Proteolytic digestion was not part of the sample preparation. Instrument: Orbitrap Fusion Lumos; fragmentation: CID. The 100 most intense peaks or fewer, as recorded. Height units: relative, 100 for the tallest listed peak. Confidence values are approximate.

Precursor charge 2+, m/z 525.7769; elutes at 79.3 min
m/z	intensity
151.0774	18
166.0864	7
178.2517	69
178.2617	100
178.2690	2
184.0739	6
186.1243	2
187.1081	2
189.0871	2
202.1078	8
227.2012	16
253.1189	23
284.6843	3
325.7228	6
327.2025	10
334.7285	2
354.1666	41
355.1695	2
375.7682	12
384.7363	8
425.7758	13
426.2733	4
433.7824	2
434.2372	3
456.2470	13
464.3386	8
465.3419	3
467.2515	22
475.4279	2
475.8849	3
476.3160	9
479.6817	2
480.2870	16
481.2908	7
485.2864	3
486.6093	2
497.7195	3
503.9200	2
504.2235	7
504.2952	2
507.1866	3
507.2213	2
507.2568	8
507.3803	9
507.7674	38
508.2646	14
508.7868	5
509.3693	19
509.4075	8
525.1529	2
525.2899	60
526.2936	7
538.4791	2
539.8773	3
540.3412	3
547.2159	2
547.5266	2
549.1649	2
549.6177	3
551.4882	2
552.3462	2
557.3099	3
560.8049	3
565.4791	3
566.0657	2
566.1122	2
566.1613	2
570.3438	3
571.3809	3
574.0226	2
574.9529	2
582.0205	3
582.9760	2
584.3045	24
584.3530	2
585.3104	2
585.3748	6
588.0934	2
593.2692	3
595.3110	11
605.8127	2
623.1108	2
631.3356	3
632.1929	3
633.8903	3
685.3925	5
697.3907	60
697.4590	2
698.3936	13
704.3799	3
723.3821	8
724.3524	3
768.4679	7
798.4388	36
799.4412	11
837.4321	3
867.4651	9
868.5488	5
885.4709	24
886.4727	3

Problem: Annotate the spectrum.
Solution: y1 +F (166.0864), y2 +S (253.1189), y3 +T (354.1666), y4 +I (467.2515), y5 +Q (595.3110), y6 +E (724.3524), y7 +L (837.4321), b3 +NVL (327.2025), b4 +E (456.2470), b5 +Q (584.3045), b6 +I (697.3907), b7 +T (798.4388), b8 +S (885.4709), b8-H2O (867.4651), a2 (186.1243), y3 isotope (355.1695), b5 isotope (585.3104), b6 isotope (698.3936), b7 isotope (799.4412), b8 isotope (886.4727)

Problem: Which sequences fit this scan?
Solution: {"NVLEQITSF": 0.99}

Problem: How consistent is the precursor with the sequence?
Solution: The computed m/z is 525.7769; the error is therefore -0.1 ppm.

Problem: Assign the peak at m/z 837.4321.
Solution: Peak m/z 837.4321 -> y7: the last 7 residues (LEQITSF), charge 1+.